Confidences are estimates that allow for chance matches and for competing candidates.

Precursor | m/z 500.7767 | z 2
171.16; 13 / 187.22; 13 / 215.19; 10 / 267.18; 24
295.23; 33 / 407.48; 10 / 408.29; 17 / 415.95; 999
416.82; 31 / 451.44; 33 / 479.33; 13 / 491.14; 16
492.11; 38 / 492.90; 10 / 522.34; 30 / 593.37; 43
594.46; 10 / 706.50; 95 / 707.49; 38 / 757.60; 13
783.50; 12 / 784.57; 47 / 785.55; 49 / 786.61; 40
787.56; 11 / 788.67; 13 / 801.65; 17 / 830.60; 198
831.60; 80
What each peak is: y7^2+ at 415.95 | y7 at 830.60 | y7 isotope at 831.60 | b6-NH3 at 593.37 | precursor-H2O^2+ at 492.11 | y8^2+ at 451.44 | b6-NH3 isotope at 594.46
Leading candidate: VAPNLDFPK - 0.90
Formula: C47H73N11O13
Calculated monoisotopic mass: 999.5389 Da
Mass error: -0.1 ppm
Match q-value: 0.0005
Species: Selaginella moellendorffii
Observed mass: 999.539 Da
Residues whose order the peaks leave open: P3-K9

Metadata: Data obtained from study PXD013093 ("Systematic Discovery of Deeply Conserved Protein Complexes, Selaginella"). The analysed material came from Selaginella moellendorffii. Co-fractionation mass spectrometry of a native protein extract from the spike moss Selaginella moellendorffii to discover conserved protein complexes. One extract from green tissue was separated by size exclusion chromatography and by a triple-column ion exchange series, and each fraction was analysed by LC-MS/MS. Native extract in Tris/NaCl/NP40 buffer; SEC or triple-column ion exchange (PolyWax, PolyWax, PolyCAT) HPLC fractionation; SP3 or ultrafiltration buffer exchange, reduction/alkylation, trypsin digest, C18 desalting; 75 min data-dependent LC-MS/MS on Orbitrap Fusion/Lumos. Conditions of this sample: run type: fraction series; material: green tissue; extract: native protein extract, size exclusion chromatography; fraction: SEC fraction 04. Digestion was done with trypsin. These spectra were measured on Orbitrap Fusion Lumos. The fragment scans are low resolution (about ±0.5 m/z).